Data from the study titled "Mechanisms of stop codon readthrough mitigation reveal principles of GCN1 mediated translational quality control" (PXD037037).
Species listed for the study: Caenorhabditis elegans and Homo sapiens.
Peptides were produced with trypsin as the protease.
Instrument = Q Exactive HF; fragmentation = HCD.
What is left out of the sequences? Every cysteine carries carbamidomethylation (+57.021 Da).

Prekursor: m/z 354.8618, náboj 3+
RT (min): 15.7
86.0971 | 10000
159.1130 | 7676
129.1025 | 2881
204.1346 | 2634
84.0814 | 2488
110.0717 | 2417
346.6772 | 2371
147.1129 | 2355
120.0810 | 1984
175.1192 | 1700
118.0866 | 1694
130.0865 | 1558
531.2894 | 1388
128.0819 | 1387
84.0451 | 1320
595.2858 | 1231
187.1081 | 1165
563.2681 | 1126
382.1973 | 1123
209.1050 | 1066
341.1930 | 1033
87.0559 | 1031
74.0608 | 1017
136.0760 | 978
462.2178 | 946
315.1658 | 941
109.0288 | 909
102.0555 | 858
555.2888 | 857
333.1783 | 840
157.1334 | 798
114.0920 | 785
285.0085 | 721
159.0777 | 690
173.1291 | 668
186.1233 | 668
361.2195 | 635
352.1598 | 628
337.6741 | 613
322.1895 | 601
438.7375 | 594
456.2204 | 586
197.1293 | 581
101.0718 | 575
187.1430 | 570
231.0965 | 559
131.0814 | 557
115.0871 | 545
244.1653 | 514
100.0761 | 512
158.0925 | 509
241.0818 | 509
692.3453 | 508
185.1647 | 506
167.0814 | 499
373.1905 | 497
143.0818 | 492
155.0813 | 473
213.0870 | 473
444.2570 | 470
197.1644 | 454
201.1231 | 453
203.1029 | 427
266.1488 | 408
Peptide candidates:
1. VSLAVTDTEK [tentative]
Precursor neutral mass: 1061.564 Da
Ion assignments: y1++ = 74.0608, imm E-H2O = 84.0451, imm K-NH3 = 84.0814, imm L/I = 86.0971, imm E = 102.0555, y1-H2O+ = 129.1025, y1-NH3+ = 130.0865, y1+ = 147.1129, a2+ = 159.1130, b2+ = 187.1081, y6-H2O++ = 337.6741, y6++ = 346.6772, y7-H2O++ = 373.1905, y7++ = 382.1973, y8++ = 438.7375, y6+ = 692.3453